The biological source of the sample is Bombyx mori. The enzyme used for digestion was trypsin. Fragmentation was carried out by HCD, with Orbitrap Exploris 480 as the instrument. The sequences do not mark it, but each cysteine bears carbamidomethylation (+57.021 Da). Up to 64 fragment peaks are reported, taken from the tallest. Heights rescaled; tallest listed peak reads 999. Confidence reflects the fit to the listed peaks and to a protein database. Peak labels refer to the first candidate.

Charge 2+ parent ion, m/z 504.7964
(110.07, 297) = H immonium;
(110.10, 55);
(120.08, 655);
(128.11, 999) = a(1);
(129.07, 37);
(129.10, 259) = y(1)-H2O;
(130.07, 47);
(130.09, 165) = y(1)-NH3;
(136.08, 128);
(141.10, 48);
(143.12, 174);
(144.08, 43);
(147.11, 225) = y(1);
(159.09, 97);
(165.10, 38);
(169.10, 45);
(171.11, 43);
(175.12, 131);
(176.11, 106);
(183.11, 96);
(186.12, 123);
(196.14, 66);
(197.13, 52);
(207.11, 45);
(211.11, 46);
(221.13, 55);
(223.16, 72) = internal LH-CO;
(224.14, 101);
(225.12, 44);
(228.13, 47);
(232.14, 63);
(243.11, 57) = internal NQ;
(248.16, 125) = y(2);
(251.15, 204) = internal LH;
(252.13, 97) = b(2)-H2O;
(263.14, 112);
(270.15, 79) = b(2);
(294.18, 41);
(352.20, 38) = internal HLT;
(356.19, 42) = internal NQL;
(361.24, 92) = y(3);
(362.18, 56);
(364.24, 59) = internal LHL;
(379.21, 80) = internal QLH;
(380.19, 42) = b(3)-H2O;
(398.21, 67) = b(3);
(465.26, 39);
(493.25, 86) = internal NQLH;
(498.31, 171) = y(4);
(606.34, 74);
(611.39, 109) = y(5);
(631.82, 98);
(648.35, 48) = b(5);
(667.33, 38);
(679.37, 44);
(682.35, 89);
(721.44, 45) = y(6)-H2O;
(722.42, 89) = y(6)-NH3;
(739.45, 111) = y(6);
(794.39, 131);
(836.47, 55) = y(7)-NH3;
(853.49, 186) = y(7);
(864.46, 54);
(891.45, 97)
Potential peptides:
  (ac)-LNQLHLTK (fairly high, 85%)
Molecular formula: C45H77N13O13 | Theoretical neutral mass: 1007.5764 Da | Explained intensity: 54% | Bond coverage: 7 of 7 | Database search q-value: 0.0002 | Protein: Large ribosomal subunit protein eL14 (RpL14, Q5UAS4) | Protein positions: 52-59 | Observed mass: 1007.578 Da | Order not shown by the fragments: none